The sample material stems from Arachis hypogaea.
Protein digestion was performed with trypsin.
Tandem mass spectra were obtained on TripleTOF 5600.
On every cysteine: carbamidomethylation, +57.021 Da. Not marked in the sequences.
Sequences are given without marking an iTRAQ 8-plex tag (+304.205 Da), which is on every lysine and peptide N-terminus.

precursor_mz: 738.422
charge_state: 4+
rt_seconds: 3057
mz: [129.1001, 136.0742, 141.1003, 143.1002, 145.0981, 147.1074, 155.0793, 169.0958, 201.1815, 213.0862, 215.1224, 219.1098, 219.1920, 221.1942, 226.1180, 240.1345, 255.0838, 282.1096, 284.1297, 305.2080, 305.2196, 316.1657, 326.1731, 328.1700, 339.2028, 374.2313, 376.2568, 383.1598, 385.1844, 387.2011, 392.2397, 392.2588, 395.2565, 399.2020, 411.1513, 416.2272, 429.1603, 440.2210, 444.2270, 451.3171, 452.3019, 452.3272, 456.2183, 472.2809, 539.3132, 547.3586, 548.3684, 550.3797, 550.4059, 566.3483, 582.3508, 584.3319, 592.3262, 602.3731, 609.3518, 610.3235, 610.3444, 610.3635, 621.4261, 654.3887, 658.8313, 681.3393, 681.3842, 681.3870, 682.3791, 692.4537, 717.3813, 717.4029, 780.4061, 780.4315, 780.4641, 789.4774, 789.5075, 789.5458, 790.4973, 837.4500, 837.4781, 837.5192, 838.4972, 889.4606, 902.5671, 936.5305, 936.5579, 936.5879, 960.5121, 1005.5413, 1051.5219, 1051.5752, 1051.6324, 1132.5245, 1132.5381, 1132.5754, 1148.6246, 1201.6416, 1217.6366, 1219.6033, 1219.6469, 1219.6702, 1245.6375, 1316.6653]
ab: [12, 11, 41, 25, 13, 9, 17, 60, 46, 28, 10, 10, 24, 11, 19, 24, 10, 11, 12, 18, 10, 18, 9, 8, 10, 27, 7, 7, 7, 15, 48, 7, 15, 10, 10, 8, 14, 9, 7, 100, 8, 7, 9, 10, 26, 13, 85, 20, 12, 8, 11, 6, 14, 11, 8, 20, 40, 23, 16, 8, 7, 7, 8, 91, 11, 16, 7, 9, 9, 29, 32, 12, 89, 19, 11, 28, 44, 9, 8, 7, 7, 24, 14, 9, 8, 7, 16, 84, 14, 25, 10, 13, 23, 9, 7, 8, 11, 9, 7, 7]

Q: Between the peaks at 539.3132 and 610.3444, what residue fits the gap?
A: A gap of 71.0312 fits alanine (A), residue mass 71.0371.

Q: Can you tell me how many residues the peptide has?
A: A total of 25 residues.

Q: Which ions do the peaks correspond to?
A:
m/z 451.3171: y1 +K
m/z 550.3797: y2 +V
m/z 621.4261: y3 +A
m/z 692.4537: y4 +A
m/z 789.5075: y5 +P
m/z 395.2565: y5^2
m/z 392.2397: b1 +S
m/z 539.3132: b2 +F
m/z 610.3444: b3 +A
m/z 681.3870: b4 +A
m/z 780.4641: b5 +V
m/z 837.4781: b6 +G
m/z 936.5579: b7 +V
m/z 1051.5752: b8 +D
m/z 1148.6246: b9 +P
m/z 1219.6702: b10 +A
m/z 1201.6416: b10-18
m/z 582.3508: a3
m/z 226.1180: int(GPA)
m/z 240.1345: int(PAA)
m/z 316.1657: int(PAF)
m/z 339.2028: int(PAAV)
m/z 387.2011: int(PAFA)

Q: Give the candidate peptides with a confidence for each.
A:
1. SFAAVGVDPAVMGVGPAFAIPAAVK, 99%